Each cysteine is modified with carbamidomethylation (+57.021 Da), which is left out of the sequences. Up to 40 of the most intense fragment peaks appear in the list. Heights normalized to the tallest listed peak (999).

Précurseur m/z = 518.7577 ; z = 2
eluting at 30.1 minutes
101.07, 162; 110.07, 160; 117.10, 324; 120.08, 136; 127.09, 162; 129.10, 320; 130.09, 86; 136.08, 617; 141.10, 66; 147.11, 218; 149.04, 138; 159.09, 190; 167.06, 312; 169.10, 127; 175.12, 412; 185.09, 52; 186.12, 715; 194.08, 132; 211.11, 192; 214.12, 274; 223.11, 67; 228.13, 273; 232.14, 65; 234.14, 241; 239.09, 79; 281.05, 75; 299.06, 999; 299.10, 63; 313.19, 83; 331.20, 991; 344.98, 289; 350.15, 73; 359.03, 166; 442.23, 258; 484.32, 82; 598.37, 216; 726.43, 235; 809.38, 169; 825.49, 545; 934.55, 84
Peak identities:
mz,ion
331.20,y3
136.08,immonium Y
129.10,y1-H2O
228.13,b2
442.23,y4-H2O
234.14,y2
147.11,y1
211.11,b2-NH3
159.09,immonium W
809.38,y6
101.07,immonium Q
130.09,y1-NH3
313.19,y3-H2O
Peptide: VQYWEPSK (confidence 98%)
PTMs: none
Precursor error: -1.6 ppm
Intensity explained: 39%
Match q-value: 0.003
Order taken from the database: V1-Q2, Y3-E5

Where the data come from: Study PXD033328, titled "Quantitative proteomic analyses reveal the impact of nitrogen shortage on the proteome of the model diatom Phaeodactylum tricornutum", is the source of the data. The sample was obtained from Phaeodactylum tricornutum. Sample conditions: strain: Pt1 CCMP2561; material: cells; time: 7 days. The protease used was trypsin. Instrument: Q Exactive HF (fragmentation by HCD).